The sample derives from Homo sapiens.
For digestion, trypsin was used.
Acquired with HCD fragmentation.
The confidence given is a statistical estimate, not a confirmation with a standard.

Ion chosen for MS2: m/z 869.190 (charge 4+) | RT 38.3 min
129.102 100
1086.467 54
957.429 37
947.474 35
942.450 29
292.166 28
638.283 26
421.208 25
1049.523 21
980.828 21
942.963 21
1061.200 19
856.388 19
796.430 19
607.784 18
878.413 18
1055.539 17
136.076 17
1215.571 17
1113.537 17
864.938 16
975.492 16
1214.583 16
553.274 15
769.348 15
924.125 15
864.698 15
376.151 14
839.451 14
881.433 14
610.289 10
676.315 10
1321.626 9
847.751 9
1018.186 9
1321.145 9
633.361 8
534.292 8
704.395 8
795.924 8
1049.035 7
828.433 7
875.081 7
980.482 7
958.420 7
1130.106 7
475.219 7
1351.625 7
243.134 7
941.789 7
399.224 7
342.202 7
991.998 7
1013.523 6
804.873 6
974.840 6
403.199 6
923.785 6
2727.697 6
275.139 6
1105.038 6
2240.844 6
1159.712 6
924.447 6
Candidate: YKELVAKTSN(+0.98)LENVKFAWHKETSSEYQSR
Confidence in the match: 65%
Alternative assignments: YKELVAKTSNLEN(+0.98)VKFAWHKETSSEYQSR 30%
Protein: Histamine N-methyltransferase (HNMT, P50135); Position in protein: 98-126; Measured neutral mass: 3472.731 Da
Annotation for the first candidate:
129.102 100 none
1086.467 54 y9
957.429 37 y8
947.474 35 none
942.450 29 y15^2+
292.166 28 b2
638.283 26 none
421.208 25 b3
1049.523 21 none
980.828 21 y25^3+
942.963 21 none
1061.200 19 none
856.388 19 y7
796.430 19 none
607.784 18 y10^2+
878.413 18 y14^2+
1055.539 17 none
136.076 17 immonium Y
1215.571 17 none
1113.537 17 y18^2+
864.938 16 parent-NH3^4+
975.492 16 none
1214.583 16 y10
553.274 15 y4
769.348 15 y6
924.125 15 y23^3+
864.698 15 parent-H2O^4+
376.151 14 none
839.451 14 none
881.433 14 y22^3+
610.289 10 none
676.315 10 y11^2+
1321.626 9 y22^2+
847.751 9 y21^3+
1018.186 9 none
1321.145 9 none
633.361 8 b5
534.292 8 b4
704.395 8 b6
795.924 8 b14^2+
1049.035 7 none
828.433 7 none
875.081 7 none
980.482 7 none
958.420 7 none
1130.106 7 none
475.219 7 none
1351.625 7 y11
243.134 7 int EL
941.789 7 none
399.224 7 none
342.202 7 int ELV
991.998 7 y16^2+
1013.523 6 none
804.873 6 y13^2+
974.840 6 none
403.199 6 b3-H2O
923.785 6 none
2727.697 6 none
275.139 6 b2-NH3
1105.038 6 y18-NH3^2+
2240.844 6 none
1159.712 6 none
924.447 6 none